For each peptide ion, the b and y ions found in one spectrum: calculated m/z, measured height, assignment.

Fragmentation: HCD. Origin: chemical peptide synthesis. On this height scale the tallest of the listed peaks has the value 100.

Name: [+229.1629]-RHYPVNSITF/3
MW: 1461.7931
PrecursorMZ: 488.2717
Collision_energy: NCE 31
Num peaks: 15
166.09 40 y1
267.13 28 y2
343.70 5 b3^2
386.27 2 b1
392.23 4 b4^2
441.76 13 b5^2
498.78 65 b6^2
523.33 2 b2
542.30 100 b7^2
598.84 23 b8^2
649.36 9 b9^2
686.39 5 b3
882.51 2 b5
996.56 2 b6
1083.59 7 b7

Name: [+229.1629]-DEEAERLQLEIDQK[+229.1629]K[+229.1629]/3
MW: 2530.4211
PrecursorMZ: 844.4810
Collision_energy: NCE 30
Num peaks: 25
345.20 58 b1
376.28 49 y1
431.30 100 y3^2
474.24 17 b2
480.24 11 b6^2
488.81 10 y4^2
545.36 17 y5^2
600.81 8 b8^2
603.28 14 b3
666.42 7 y7^2
674.32 8 b4
721.87 18 b10^2
733.53 7 y2
778.41 11 b11^2
803.36 12 b5
835.93 97 b12^2
861.59 58 y3
865.04 13 y10^2
965.08 10 y12^2
976.62 7 y4
1089.70 10 y5
1094.12 7 y14^2
1218.75 6 y6
1442.73 5 b10
1670.84 16 b12

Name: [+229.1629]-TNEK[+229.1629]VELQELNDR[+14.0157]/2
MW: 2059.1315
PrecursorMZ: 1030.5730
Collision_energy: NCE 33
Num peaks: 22
189.13 100 y1
304.16 60 y2
331.22 10 b1
418.20 5 y3
445.26 5 b2
531.29 15 y4
574.30 10 b3
580.34 4 b6^2
660.33 4 y5
700.91 4 b8^2
743.92 5 y10^2
765.43 10 b9^2
788.39 3 y6
821.97 4 b10^2
901.47 8 y7
931.56 8 b4
936.51 4 b12^2
1159.67 8 b6
1272.76 5 b7
1400.81 3 b8
1529.86 6 b9
1872.01 3 b12